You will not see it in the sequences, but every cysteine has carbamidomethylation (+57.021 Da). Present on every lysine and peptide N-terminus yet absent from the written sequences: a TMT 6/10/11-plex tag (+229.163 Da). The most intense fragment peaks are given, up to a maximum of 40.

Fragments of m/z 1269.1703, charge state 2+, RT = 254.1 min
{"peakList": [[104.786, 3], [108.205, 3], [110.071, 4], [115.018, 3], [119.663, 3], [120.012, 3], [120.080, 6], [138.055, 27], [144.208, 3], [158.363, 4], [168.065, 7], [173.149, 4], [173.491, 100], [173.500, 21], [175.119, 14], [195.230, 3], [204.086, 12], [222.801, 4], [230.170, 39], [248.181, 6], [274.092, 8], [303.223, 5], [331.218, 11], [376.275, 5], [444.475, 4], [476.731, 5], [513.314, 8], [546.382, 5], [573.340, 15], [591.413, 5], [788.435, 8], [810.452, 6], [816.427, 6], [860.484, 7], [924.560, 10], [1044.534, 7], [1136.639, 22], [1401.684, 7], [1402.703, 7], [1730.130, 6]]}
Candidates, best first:
1. TLENELDELDPDNALLPAGLR | 90%
PTMs: only the fixed ones; Chemical formula: C107[13C]4H182N27[15N]O39; Precursor mass error: +1.5 ppm; Intensity explained: 36%; Cleavages seen: 8 of 20; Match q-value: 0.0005; Residues whose order the peaks leave open: L2-E3, N4-E5, L6-D7, E8-D10, P11-D12, N13-L16, P17-L20
Explained peaks: 175.119 [y1], 230.170 [tag ion], 303.223 [a1], 331.218 [b1], 513.314 [y5], 573.340 [b3], 788.435 [a5], 816.427 [b5], 924.560 [y9], 1044.534 [b7], 1136.639 [y11], 1401.684 [b10]

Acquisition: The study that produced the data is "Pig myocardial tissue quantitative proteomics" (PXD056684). The specimen is from Sus scrofa domesticus. Conditions of this sample: strain: Large White; material: myocardial tissue. Protease: trypsin. Spectra were acquired by HCD fragmentation; the instrument was Orbitrap Fusion.